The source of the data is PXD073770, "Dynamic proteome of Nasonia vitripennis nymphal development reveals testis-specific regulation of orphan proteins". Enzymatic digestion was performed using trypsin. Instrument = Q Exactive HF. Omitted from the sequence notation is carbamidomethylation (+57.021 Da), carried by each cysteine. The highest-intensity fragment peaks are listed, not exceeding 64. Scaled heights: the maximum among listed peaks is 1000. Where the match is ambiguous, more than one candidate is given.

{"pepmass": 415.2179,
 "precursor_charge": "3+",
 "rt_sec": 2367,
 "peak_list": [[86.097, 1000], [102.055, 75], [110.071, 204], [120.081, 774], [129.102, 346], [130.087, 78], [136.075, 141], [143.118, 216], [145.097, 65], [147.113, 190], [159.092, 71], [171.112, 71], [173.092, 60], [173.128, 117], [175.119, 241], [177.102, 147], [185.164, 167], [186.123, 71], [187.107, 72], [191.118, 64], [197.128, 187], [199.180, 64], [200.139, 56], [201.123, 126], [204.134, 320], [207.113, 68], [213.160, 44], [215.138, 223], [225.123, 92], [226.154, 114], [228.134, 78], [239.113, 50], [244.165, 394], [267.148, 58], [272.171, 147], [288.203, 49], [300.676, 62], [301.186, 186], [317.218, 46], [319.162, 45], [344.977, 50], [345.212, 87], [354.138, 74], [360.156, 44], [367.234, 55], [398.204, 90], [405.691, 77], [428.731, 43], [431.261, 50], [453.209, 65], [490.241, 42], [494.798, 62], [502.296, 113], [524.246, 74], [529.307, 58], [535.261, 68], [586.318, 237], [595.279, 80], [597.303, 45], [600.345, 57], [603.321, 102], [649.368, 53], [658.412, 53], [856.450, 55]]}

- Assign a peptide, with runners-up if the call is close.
  #1 THDVAAFANIGK (99%)

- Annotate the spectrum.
  86.097 imm L/I; 110.071 imm H; 120.081 imm F; 129.102 y1-18; 130.087 y1-17; 147.113 y1; 186.123 y2-18; 187.107 y2-17; 204.134 y2; 239.113 b2; 317.218 y3; 354.138 b3; 431.261 y4; 453.209 b4; 502.296 y5; 524.246 b5; 595.279 b6; 649.368 y6

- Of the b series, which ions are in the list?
  b2, b3, b4, b5 and b6.

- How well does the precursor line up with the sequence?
  With a calculated m/z of 415.2192, the error comes to -3.1 ppm.